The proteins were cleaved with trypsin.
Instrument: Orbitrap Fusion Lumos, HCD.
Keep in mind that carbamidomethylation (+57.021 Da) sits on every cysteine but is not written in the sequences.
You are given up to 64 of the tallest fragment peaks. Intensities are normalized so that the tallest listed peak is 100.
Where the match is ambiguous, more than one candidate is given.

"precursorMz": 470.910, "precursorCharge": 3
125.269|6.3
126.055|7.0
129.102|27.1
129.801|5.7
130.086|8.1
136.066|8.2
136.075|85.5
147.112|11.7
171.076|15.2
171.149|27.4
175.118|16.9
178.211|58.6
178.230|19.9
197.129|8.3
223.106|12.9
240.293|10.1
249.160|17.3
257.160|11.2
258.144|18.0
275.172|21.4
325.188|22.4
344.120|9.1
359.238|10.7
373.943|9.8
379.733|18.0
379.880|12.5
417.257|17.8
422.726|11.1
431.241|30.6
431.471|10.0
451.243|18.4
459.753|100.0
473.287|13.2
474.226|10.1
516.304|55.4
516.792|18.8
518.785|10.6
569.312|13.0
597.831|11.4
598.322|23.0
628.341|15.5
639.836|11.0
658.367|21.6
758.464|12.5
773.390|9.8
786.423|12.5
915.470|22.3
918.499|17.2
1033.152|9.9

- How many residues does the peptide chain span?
  Peptide length = 10 residues.

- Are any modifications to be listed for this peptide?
  Yes, report a diglycine remnant of ubiquitin on K6.

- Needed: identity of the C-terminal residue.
  Lysine (K)

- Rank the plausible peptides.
  ESYICK[GG]VNRK
Certainty: 98%
Runners-up: none

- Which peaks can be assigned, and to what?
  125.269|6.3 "n/a"
126.055|7.0 "n/a"
129.102|27.1 "y1-H2O+"
129.801|5.7 "n/a"
130.086|8.1 "y1-NH3+"
136.066|8.2 "n/a"
136.075|85.5 "Imm-Y"
147.112|11.7 "y1+"
171.076|15.2 "n/a"
171.149|27.4 "n/a"
175.118|16.9 "n/a"
178.211|58.6 "n/a"
178.230|19.9 "n/a"
197.129|8.3 "n/a"
223.106|12.9 "n/a"
240.293|10.1 "n/a"
249.160|17.3 "n/a"
257.160|11.2 "n/a"
258.144|18.0 "n/a"
275.172|21.4 "n/a"
325.188|22.4 "n/a"
344.120|9.1 "n/a"
359.238|10.7 "n/a"
373.943|9.8 "n/a"
379.733|18.0 "y5++"
379.880|12.5 "n/a"
417.257|17.8 "y3+"
422.726|11.1 "n/a"
431.241|30.6 "n/a"
431.471|10.0 "n/a"
451.243|18.4 "y6-NH3++"
459.753|100.0 "y6++"
473.287|13.2 "n/a"
474.226|10.1 "n/a"
516.304|55.4 "n/a"
516.792|18.8 "n/a"
518.785|10.6 "n/a"
569.312|13.0 "n/a"
597.831|11.4 "y8++"
598.322|23.0 "n/a"
628.341|15.5 "n/a"
639.836|11.0 "n/a"
658.367|21.6 "n/a"
758.464|12.5 "y5+"
773.390|9.8 "n/a"
786.423|12.5 "n/a"
915.470|22.3 "n/a"
918.499|17.2 "y6+"
1033.152|9.9 "n/a"